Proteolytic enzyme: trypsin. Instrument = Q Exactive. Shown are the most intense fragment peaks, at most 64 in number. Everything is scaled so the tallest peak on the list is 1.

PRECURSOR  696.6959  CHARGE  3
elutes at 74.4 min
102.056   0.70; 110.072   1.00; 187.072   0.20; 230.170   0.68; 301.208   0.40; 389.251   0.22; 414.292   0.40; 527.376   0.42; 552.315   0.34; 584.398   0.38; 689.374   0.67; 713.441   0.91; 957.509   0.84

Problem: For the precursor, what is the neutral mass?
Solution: Applying (m/z − 1.00728) × 3 yields 2087.066 Da.

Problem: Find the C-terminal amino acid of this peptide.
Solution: Arginine, written R.

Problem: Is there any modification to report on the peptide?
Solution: Yes, record a TMT 6/10/11-plex tag on the N-terminus.

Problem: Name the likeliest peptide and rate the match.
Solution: (+229.16)-ALLGEEDEEALHYLTR
Certainty: 0.99

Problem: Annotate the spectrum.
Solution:
ion	m/z
y3	389.251
y4	552.315
y5	689.374
b1	301.208
b2	414.292
b3	527.376
b4	584.398
b5	713.441
b7	957.509
int. GE	187.072
Imm-E	102.056
Imm-H	110.072
whole tag	230.170

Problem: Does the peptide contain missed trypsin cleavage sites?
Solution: Count: 0.

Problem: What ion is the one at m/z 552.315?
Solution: m/z 552.315 = y4; the last 4 residues (YLTR), charge 1+.